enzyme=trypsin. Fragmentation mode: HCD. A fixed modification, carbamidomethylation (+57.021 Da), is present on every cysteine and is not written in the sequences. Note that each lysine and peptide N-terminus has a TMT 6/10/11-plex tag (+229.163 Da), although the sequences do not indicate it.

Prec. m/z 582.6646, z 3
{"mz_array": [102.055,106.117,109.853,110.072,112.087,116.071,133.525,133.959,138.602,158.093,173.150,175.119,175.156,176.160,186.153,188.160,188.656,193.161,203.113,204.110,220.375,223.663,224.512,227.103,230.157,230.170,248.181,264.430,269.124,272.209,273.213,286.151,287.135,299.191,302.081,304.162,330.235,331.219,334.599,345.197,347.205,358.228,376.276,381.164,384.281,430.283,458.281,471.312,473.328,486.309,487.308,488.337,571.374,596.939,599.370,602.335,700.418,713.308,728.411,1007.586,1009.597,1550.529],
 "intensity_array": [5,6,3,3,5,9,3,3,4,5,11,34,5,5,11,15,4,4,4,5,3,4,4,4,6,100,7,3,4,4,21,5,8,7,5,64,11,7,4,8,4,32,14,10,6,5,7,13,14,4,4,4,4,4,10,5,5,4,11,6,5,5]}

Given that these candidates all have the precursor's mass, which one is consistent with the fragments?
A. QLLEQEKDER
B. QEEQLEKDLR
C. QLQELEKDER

Answer: C
In terms of matched b and y ions, the counts are 4 for A, 2 for B and 6 for C.

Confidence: 0.99
Peak identities:
y1 175.119
y2 304.162
b1 358.228
b2 471.312
b3 599.370
b4 728.411
y1-17 158.093
y2-18 286.151
y2-17 287.135
a1 330.235
a3 571.374
a4 700.418
internal EKD 602.335
imm E 102.055
imm R-17 112.087
tag ion 230.170